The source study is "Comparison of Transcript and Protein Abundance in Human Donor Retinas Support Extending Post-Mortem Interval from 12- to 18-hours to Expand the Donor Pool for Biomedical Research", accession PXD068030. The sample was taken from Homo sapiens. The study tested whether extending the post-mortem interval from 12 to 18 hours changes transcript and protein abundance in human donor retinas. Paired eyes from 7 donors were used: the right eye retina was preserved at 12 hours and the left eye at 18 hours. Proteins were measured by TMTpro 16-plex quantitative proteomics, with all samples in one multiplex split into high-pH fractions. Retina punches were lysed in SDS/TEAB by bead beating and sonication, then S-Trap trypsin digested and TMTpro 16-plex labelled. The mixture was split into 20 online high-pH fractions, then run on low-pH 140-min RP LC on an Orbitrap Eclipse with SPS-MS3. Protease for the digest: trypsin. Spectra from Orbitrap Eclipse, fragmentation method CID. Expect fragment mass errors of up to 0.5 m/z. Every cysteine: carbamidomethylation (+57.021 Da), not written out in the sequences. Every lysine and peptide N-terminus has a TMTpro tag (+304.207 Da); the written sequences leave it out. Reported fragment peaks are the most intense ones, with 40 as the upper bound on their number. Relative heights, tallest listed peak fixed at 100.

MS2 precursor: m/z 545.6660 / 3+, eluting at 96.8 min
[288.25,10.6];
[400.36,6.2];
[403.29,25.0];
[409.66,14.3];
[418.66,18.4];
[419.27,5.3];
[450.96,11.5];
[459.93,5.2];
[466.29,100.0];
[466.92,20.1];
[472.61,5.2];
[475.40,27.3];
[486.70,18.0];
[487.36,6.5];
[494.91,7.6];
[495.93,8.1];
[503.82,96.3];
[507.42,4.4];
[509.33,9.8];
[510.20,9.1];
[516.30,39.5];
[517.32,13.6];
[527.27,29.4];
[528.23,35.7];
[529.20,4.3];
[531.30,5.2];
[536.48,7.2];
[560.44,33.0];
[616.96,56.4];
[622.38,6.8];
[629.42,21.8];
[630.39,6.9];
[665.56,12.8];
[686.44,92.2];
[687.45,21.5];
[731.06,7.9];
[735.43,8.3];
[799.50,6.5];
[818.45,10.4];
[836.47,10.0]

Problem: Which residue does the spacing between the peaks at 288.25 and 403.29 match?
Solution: Observed 115.04, residue mass 115.03, matched to aspartate (D).

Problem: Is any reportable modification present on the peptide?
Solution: None.

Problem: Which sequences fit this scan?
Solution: SMVLTLGLIDLR, 99%

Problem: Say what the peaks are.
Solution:
y2 288.25
y7^2 400.36
y3 403.29
y8^2 450.96
b6-H2O^2 466.29
b6^2 475.40
b7-H2O^2 494.91
b7^2 503.82
y9^2 507.42
y4 516.30
y4+i 517.32
b8^2 560.44
b9^2 616.96
y5 629.42
y5+i 630.39
b10-H2O^2 665.56
y6 686.44
y6+i 687.45
b11^2 731.06
b4 735.43
y7 799.50
b5-H2O 818.45
b5 836.47

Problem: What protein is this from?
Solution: ATP synthase mitochondrial F1 complex assembly factor 2 (ATPAF2, Q8N5M1), residues 216 to 227.

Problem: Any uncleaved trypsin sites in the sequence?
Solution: Zero.

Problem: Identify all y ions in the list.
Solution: y2, y3, y4, y5, y6, y7, y8 and y9.